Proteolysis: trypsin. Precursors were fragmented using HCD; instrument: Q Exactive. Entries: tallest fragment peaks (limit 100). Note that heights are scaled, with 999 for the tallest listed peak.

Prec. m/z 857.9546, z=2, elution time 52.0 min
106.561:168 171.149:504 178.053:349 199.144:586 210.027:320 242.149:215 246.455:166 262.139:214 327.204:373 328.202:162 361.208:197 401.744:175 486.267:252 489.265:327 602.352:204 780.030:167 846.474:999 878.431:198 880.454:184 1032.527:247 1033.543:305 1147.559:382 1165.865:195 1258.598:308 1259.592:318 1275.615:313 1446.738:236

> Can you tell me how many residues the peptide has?
It has 17 residues.

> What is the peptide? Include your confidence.
* VVAGIQDGEPFLGAVDK (prob. 99%)

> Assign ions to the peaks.
262.139: y2
361.208: y3
489.265: y5
602.352: y6
846.474: y8
1032.527: y10
1147.559: y11
1275.615: y12
199.144: b2
327.204: b4
1258.598: y12-NH3
171.149: a2
242.149: IQ internal
486.267: PFLGA internal
1259.592: y12-NH3 13C